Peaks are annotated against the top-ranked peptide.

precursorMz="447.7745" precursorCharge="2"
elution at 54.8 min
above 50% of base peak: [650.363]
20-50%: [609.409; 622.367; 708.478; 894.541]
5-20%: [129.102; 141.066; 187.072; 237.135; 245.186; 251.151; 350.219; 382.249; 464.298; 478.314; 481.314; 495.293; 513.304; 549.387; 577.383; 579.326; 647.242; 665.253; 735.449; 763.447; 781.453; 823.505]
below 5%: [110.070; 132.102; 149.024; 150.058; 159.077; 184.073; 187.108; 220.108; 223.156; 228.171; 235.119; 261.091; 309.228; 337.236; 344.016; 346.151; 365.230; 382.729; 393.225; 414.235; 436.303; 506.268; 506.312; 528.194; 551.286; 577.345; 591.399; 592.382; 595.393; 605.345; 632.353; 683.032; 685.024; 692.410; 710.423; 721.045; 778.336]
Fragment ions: 132.102 y(1); 245.186 y(2); 382.249 y(3); 481.314 y(4); 609.409 y(5); 708.478 y(6); 823.505 y(7); 187.072 b(2); 414.235 b(4); 513.304 b(5); 650.363 b(6); 763.447 b(7); 592.382 y(5)-NH3; 495.293 b(5)-H2O; 632.353 b(6)-H2O; 159.077 a(2); 622.367 a(6); 735.449 a(7); 894.541 precursor; 223.156 internal-HI-CO; 228.171 internal-VK; 237.135 internal-VH; 251.151 internal-HI; 350.219 internal-VHI; 365.230 internal-KVH; 464.298 internal-VKVH; 478.314 internal-KVHI; 110.070 imm H
Best match: ADVKVHIL
Match confidence: confident
PTMs: none
Formula: C41H71N11O11
Calculated mass: 893.5335 Da
Matched intensity: 74%
Backbone bonds with an ion: 7 of 7
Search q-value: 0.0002
Species: Homo sapiens

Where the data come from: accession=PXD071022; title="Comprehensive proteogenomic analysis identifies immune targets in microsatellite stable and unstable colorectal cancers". This one is from Homo sapiens. Experimental condition: material: primary tumor tissue (large intestine); clinical group: colorectal adenocarcinoma; extract: HLA class I peptides (W6/32 immunoprecipitation). Sample preparation did not include digestion with a protease. The measurements were made on Orbitrap Ascend.